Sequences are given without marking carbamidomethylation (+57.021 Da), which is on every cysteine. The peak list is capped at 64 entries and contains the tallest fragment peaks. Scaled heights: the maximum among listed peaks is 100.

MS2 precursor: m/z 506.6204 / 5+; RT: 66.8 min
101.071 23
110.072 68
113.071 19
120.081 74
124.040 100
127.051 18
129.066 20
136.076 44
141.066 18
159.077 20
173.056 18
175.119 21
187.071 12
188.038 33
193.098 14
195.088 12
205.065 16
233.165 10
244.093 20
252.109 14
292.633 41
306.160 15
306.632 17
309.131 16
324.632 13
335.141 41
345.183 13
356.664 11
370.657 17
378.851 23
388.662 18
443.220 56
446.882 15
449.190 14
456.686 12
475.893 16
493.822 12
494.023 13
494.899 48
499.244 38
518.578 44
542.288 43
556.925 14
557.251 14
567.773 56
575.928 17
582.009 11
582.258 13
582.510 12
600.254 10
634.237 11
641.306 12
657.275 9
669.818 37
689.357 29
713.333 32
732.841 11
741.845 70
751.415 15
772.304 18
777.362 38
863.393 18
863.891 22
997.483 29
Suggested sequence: GM(ox)GGHGYGAGDAGSGFHGGGHFVHMR - 99%
Chemical formula: C107H149N37O32S2
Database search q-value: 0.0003
Measured neutral mass: 2528.066 Da
Residues the ladder does not order: G1-M2, G3-A9, G18-H21
Marked peaks: 175.12 (y1) | 306.16 (y2) | 443.22 (y3) | 542.29 (y4) | 689.36 (y5) | 345.18 (y5(2+)) | 997.48 (y9) | 499.24 (y9(2+)) | 567.77 (y10(2+)) | 378.85 (y10(3+)) | 641.31 (y11(2+)) | 669.82 (y12(2+)) | 446.88 (y12(3+)) | 713.33 (y13(2+)) | 475.89 (y13(3+)) | 741.85 (y14(2+)) | 494.90 (y14(3+)) | 777.36 (y15(2+)) | 518.58 (y15(3+)) | 556.93 (y16(3+)) | 863.39 (y17(2+)) | 575.93 (y17(3+)) | 205.07 (b2) | 732.84 (y14-H2O(2+)) | 141.07 (b2-CH4SO) | 449.19 (b6-CH4SO) | 493.82 (precursor-CH4SO(5+)) | 101.07 (GA-CO internal) | 129.07 (GA internal) | 159.08 (DA-CO internal) | 173.06 (GD internal) | 187.07 (DA internal) | 195.09 (GH internal) | 244.09 (AGD internal) | 252.11 (GGH internal) | 309.13 (GGHG internal) | 110.07 (H immonium) | 120.08 (F immonium) | 136.08 (Y immonium) | 494.02 (precursor-CH4SO(5+) 13C) | 863.89 (y17(2+) 13C)

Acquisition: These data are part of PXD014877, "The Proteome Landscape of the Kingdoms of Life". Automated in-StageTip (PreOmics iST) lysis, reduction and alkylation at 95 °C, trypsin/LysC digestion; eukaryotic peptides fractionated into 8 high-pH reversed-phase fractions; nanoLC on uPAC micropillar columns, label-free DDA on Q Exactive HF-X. Recorded for this sample: organism: Gallus gallus; fraction: high-pH fraction 7. The proteins were cleaved with trypsin. Acquired with HCD fragmentation.